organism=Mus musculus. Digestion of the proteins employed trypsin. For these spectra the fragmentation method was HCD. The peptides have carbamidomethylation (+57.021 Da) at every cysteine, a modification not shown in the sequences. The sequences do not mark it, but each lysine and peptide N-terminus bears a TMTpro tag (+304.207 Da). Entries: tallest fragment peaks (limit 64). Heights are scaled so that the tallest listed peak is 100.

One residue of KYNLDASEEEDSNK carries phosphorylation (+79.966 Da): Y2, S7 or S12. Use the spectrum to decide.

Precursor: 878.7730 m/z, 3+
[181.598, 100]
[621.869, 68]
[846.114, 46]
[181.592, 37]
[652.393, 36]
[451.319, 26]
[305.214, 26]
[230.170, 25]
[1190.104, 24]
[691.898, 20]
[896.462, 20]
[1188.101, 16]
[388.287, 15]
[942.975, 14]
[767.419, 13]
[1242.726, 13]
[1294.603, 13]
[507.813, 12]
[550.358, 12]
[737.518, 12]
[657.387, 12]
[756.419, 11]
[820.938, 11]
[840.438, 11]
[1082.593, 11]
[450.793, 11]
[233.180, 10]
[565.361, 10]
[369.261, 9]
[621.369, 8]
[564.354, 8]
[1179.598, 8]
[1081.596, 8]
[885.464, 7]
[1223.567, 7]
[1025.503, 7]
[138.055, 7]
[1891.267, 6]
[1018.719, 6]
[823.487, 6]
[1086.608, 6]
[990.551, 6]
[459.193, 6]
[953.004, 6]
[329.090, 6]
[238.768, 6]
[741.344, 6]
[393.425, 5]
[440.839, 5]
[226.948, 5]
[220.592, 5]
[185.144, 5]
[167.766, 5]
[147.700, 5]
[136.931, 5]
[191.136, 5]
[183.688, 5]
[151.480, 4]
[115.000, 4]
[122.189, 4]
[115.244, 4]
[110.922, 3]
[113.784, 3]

The answer is S7, corresponding to KYNLDAS[Phospho]EEEDSNK. The assignment to S7 agrees with b3 2+ at 507.813, b5 2+ at 621.869 and b5 at 1242.726, while the assignment to Y2 does not. Take y3 at 652.393, y4 at 767.419 and y5 at 896.462: this evidence fits S7 and not S12.

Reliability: 0.99
Peaks accounted for:
y1	451.32
y2	565.36
y3	652.39
y4	767.42
y5	896.46
y6	1025.50
b1	737.52
b1 2+	369.26
b2 2+	450.79
b3 2+	507.81
b4 2+	564.35
b5	1242.73
b5 2+	621.87
b6 2+	657.39
y8-H3PO4	1223.57
y9-H3PO4	1294.60
b7-H3PO4 2+	691.90
b8-H3PO4 2+	756.42
b9-H3PO4 2+	820.94
b10-H3PO4 2+	885.46
b11-H3PO4 2+	942.98
p-H3PO4 3+	846.11
whole tag	305.21